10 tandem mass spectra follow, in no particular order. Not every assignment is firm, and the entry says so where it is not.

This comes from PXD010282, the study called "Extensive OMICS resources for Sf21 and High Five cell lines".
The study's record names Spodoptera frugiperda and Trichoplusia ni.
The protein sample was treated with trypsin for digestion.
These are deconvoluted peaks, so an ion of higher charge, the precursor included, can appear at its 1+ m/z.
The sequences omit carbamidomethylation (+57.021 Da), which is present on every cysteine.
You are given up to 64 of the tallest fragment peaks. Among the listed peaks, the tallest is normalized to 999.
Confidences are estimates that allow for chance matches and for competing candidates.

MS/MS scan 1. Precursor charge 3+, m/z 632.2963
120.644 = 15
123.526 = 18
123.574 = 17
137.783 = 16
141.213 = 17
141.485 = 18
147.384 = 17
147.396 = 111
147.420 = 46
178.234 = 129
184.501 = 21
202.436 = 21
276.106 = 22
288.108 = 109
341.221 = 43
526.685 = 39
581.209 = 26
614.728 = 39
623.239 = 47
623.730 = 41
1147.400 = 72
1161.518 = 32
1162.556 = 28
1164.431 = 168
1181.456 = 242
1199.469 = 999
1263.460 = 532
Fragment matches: no assignments
Ranked matches: unidentified
Observed mass: 1893.867 Da

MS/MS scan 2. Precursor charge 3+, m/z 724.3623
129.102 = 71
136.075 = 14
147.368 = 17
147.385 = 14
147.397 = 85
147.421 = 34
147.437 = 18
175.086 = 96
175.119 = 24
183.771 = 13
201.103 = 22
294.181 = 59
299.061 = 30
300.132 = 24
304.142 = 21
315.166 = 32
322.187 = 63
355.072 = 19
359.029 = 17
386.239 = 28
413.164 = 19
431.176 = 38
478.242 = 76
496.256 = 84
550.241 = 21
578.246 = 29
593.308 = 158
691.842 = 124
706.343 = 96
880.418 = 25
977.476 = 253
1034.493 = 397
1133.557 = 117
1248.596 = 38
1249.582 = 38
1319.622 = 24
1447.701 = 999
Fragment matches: no assignments
Ranked matches: unidentified
Observed mass: 2170.065 Da

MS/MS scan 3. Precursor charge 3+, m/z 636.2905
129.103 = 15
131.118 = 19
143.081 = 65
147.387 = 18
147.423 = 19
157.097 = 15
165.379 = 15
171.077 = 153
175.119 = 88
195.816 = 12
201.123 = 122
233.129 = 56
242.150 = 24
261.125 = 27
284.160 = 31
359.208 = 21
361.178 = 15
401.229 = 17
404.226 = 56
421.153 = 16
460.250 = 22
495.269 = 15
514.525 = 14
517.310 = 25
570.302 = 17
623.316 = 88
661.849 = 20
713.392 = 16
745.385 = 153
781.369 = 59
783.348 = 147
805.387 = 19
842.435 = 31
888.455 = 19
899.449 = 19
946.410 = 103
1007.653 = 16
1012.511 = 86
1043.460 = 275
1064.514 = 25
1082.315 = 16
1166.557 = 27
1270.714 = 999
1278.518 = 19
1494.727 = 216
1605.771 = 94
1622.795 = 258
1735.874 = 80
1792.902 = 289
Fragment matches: no assignments
Ranked matches: no peptide assigned
Observed mass: 1905.850 Da

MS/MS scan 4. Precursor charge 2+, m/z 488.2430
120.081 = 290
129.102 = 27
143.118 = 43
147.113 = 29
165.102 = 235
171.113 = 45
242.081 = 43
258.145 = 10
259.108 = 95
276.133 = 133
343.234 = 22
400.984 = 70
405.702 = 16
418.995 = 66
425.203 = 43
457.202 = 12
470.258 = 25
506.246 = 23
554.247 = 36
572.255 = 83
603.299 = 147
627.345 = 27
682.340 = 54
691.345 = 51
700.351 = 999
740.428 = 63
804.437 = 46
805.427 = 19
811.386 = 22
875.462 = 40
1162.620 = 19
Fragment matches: imm(F) = 120.081, y1-H2O = 129.102, y1 = 147.113, y2-H2O = 258.145, b2-NH3 = 259.108, b2 = 276.133, y7-H2O++ = 405.702, internal-PPTE = 425.203, y4 = 506.246, internal-PPTEE = 554.247, y5 = 603.299, y6-H2O = 682.340, y6 = 700.351, y7-NH3 = 811.386
Ranked matches: {"FQPPTEEK": "90%"}
Formula: C44H66N10O15
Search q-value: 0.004
From protein: ATP-dependent RNA helicase (LOC113492530, A0A7E5VC45)
Observed mass: 974.471 Da
Order not fixed by the main ion series: F1-Q2, T5-E7

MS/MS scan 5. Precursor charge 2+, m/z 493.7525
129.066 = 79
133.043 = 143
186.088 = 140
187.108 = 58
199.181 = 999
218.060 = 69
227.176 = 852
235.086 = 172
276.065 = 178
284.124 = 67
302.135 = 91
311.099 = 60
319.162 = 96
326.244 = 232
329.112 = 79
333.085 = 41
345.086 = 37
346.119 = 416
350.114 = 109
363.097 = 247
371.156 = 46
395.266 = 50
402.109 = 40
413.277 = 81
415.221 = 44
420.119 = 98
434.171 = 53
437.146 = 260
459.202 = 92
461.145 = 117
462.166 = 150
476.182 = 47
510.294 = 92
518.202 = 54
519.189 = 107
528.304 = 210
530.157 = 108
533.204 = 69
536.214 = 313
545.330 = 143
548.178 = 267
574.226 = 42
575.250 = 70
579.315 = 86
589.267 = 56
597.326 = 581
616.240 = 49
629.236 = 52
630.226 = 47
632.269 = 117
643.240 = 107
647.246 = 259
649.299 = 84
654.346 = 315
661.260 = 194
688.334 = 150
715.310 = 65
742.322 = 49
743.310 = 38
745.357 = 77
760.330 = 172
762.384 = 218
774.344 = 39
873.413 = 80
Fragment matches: no assignments
Ranked matches: none found
Observed mass: 985.490 Da

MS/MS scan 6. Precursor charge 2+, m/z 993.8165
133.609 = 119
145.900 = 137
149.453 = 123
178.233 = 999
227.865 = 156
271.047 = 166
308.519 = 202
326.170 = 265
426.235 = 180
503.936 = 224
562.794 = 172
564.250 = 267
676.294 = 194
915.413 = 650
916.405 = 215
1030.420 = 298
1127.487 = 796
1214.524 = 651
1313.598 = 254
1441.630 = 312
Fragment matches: no assignments
Ranked matches: no confident match
Observed mass: 1985.618 Da

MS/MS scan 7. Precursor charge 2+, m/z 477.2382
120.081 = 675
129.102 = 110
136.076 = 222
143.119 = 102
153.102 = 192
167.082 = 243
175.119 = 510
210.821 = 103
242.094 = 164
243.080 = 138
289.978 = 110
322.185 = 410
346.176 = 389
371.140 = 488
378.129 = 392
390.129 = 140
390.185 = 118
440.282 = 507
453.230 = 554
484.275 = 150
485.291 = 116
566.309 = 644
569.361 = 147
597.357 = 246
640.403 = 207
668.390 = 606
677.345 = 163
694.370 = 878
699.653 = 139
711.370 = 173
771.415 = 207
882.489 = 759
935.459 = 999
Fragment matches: imm(F) = 120.081, y1 = 175.119, b2-H2O = 242.094, b2-NH3 = 243.080, y2 = 322.185, b3-NH3 = 371.140, y3 = 453.230, y4 = 566.309, y5-NH3 = 677.345, y5 = 694.370
Ranked matches: {"QMQLMFR": "95%"}
Formula: C41H68N12O10S2
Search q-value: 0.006
Observed mass: 952.462 Da
Order not fixed by the main ion series: Q1-M2

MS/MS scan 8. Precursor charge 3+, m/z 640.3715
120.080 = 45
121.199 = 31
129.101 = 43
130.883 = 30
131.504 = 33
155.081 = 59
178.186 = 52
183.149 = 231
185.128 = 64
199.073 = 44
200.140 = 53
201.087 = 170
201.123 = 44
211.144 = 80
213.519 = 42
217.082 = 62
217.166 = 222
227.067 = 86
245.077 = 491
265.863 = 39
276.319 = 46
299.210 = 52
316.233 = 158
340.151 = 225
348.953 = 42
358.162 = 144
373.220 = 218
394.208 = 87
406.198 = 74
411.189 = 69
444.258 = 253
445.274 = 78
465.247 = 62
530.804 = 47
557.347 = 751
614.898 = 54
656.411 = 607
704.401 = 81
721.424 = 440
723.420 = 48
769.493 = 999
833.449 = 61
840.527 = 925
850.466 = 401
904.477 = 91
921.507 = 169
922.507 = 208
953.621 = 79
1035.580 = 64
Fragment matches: no assignments
Ranked matches: no confident match
Observed mass: 1918.093 Da

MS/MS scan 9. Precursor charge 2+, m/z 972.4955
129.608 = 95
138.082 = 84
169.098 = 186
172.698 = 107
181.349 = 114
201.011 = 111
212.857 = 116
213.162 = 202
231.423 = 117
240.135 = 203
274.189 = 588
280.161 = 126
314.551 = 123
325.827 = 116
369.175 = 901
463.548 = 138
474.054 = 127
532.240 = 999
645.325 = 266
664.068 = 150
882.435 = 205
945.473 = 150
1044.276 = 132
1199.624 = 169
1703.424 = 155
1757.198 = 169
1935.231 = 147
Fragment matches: no assignments
Ranked matches: none found
Observed mass: 1942.976 Da

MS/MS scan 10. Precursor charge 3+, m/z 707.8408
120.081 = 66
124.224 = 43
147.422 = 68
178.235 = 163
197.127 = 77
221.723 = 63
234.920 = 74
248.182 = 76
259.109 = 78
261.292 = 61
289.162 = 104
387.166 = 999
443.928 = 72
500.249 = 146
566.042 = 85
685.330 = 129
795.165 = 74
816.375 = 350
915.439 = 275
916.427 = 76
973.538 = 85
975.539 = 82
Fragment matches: no assignments
Ranked matches: unknown
Observed mass: 2120.501 Da